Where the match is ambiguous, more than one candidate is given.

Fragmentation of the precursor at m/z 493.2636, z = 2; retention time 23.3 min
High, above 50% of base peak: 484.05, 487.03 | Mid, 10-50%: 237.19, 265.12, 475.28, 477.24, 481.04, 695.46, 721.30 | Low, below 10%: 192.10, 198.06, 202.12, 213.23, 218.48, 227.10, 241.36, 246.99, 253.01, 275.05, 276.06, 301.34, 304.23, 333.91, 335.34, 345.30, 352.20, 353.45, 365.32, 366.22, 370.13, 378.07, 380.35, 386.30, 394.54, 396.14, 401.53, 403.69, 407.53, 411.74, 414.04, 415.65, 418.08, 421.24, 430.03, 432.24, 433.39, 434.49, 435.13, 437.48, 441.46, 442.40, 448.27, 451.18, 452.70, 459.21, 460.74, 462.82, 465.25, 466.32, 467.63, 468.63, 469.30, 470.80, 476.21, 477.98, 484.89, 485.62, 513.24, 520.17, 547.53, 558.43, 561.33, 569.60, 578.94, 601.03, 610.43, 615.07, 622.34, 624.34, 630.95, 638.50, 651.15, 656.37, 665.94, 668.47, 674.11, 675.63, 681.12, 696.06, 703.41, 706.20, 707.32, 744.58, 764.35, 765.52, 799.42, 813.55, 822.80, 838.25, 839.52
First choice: YTSSVISTK (98%)
Modifications: none
Formula: C43H72N10O16
Share of listed intensity explained: 32%
Backbone bonds with an ion: 3 of 8
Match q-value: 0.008
From protein: Fe-S cluster assembly protein SufB (SAMN02745229_02505, A0A1M5ZP73)
Location: 344-352
Organism: Butyrivibrio fibrisolvens
Order taken from the database: Y1-T2, S3-V5, S7-K9
Assignments: 237.19: a2, 265.12: b2, 335.34: y3, 448.27: y4, 484.05: parent-H2O++, 520.17: b5-H2O, 721.30: y7

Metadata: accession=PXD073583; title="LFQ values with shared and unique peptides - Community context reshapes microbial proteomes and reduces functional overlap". Conditions of this sample: medium: YCFA medium. The proteins were cleaved with trypsin. Tandem mass spectra were obtained by CID. MS2 resolution: low (0.5 m/z tolerance).